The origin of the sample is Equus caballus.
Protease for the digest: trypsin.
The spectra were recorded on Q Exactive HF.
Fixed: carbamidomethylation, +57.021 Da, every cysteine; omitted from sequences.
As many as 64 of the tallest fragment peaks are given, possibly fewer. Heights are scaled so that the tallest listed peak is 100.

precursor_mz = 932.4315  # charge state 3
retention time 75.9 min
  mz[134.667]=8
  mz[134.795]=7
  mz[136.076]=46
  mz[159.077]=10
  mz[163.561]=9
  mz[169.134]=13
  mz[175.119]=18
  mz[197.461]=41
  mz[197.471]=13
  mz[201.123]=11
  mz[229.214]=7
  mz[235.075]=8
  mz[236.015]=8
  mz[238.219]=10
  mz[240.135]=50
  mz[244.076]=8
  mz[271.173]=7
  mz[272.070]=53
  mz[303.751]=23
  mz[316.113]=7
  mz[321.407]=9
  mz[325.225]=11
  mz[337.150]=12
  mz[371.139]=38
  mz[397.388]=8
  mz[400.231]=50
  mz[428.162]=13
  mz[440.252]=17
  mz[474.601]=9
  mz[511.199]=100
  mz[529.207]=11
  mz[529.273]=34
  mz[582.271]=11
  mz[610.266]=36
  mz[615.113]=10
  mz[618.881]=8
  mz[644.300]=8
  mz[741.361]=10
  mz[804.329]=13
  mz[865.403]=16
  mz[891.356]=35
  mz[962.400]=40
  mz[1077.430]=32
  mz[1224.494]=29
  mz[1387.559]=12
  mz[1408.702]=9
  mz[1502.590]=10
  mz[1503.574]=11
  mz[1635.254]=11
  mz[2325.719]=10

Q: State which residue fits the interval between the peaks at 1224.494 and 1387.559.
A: The step is 163.065; tyrosine (Y) has residue mass 163.063 and matches it.

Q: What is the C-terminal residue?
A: Arginine (R)

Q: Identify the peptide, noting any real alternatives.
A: [Gln->pyro-Glu]-QCVGTVILDPVKDYFDASCDEPQR (almost certain)

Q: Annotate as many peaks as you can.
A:
175.119  y(1) +R
400.231  y(3) +PQ
529.273  y(4) +E
644.300  y(5) +D
804.329  y(6) +C
891.356  y(7) +S
962.400  y(8) +A
1077.430  y(9) +D
1224.494  y(10) +F
1387.559  y(11) +Y
1502.590  y(12) +D
272.070  b(2) +[Gln->pyro-Glu]-QC
371.139  b(3) +V
428.162  b(4) +G
529.207  b(5) +T
741.361  b(7) +VI
1408.702  b(13)
511.199  b(5)-H2O
610.266  b(6)-H2O
244.076  a(2)
159.077  internal-GT
201.123  internal-TV
325.225  internal-PVK
440.252  internal-DPVK
136.076  Imm-Y

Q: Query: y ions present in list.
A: y1, y3, y4, y5, y6, y7, y8, y9, y10, y11 and y12.

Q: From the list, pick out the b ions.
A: b2, b3, b4, b5, b7 and b13.